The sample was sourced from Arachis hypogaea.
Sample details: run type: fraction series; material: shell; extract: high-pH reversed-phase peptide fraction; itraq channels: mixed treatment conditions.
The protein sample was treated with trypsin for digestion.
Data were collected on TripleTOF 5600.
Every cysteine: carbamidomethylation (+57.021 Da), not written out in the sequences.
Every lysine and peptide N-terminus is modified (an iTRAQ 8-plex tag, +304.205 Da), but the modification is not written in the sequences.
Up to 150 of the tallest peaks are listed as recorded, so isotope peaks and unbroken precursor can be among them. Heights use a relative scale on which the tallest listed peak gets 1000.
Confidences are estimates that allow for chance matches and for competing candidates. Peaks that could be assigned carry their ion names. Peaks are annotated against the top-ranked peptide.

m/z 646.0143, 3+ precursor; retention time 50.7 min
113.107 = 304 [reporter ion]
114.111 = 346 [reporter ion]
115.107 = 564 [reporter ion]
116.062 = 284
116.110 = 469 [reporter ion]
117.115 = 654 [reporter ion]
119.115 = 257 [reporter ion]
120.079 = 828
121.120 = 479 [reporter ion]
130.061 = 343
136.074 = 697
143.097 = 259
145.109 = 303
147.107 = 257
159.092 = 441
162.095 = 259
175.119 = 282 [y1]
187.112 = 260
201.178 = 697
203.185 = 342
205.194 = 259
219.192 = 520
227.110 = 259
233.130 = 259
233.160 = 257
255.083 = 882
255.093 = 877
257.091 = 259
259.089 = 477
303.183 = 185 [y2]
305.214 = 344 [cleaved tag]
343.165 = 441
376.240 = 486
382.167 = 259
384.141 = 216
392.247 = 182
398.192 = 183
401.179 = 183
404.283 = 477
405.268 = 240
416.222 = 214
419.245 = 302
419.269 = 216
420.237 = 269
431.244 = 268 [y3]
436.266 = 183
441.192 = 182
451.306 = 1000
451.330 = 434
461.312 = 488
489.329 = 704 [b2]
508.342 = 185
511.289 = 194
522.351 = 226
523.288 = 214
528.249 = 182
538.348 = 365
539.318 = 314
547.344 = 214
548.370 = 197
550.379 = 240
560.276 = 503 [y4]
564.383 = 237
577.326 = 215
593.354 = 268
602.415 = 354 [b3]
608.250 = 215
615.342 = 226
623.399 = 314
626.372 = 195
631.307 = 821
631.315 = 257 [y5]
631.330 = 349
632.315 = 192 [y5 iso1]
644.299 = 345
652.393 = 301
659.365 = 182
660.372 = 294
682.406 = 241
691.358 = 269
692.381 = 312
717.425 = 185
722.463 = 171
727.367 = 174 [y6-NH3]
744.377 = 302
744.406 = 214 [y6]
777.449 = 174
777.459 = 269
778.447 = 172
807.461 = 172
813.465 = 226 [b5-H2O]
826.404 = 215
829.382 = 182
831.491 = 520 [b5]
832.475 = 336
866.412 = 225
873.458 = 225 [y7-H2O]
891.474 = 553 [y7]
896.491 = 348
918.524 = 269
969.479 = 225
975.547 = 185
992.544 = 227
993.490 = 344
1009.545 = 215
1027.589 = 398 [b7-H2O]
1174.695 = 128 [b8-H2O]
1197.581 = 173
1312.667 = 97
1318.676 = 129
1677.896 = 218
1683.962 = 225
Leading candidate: AIINDLTFIAEQQR
Conf.: 99%
Calculated mass: 1935.0732 Da
Mass error: -26.9 ppm
Share of listed intensity explained: 24%
Bonds covered: 10 of 13
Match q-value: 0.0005
Neutral mass: 1935.021 Da
Order not fixed by the main ion series: A1-I2, N4-D5, L6-T7